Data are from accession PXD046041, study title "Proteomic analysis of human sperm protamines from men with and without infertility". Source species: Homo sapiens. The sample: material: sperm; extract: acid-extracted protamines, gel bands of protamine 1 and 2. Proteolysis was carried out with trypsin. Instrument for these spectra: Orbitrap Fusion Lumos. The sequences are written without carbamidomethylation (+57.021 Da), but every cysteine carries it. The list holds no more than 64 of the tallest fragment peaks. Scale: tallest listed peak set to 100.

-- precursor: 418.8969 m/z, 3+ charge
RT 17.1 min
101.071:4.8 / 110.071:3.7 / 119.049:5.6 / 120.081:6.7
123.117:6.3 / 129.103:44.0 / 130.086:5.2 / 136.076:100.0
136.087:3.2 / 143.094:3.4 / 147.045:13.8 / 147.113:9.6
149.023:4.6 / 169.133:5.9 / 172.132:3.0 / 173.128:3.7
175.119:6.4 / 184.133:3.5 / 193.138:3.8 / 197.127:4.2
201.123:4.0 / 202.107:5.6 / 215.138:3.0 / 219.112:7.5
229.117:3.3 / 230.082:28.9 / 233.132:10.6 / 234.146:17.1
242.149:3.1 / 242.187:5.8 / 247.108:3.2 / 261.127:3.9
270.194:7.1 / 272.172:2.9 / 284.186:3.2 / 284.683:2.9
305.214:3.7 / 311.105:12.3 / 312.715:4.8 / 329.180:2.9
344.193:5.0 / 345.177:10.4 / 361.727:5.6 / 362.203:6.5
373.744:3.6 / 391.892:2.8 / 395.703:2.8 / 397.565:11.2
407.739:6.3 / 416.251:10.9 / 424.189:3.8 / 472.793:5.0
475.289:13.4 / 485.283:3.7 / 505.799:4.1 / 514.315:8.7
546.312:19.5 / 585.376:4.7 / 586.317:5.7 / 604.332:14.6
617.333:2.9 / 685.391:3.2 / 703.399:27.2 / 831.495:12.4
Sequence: YM[Oxidation]IKVELQSK
Confidence in the match: 0.99
Modifications: oxidation on M2 | Explained intensity: 69% | Bond coverage: 9 of 9 | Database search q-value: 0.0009 | Species: Homo sapiens | Neutral mass: 1253.669 Da | Cleavage: one end was not made by the enzyme | Stretches of unproven order: none
Fragment annotation: 147.113: y1, 234.146: y2, 362.203: y3, 475.289: y4, 604.332: y5, 703.399: y6, 831.495: y7, 416.251: y7²⁺, 472.793: y8²⁺, 546.312: y9²⁺, 311.105: b2, 424.189: b3, 129.103: y1-H2O, 130.086: y1-NH3, 344.193: y3-H2O, 345.177: y3-NH3, 586.317: y5-H2O, 685.391: y6-H2O, 407.739: y7-NH3²⁺, 514.315: y9-CH4SO²⁺, 247.108: b2-CH4SO, 397.565: p-CH4SO³⁺, 201.123: internal VE-CO, 229.117: internal VE, 233.132: internal M[Oxidation]I-CO, 242.149: internal LQ, 242.187: internal IK, 261.127: internal M[Oxidation]I, 329.180: internal LQS, 101.071: Imm-Q, 136.076: Imm-Y